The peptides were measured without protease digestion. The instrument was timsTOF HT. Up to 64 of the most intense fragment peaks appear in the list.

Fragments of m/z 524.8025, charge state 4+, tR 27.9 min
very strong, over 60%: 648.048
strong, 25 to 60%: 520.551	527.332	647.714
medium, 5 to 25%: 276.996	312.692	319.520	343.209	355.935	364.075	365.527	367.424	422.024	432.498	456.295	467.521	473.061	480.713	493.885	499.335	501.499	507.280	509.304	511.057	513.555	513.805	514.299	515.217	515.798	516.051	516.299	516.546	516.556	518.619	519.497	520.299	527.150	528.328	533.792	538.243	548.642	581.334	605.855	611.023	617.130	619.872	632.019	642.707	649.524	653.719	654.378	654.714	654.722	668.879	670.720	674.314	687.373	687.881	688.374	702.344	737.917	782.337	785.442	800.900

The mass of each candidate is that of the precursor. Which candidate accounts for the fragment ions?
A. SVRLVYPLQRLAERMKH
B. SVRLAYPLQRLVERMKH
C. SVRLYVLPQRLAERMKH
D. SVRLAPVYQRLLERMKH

D
Matching b and y ions: 4 for A, 6 for B, 4 for C and 9 for D.

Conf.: confident
Explained peaks:
312.69: b6++
343.21: b3
456.30: b4
499.34: a5
509.30: b13+++
520.30: precursor-H2O++++
520.55: precursor-NH3++++
527.33: b5
605.86: y9++
647.71: b16+++
687.37: y10++
785.44: y12++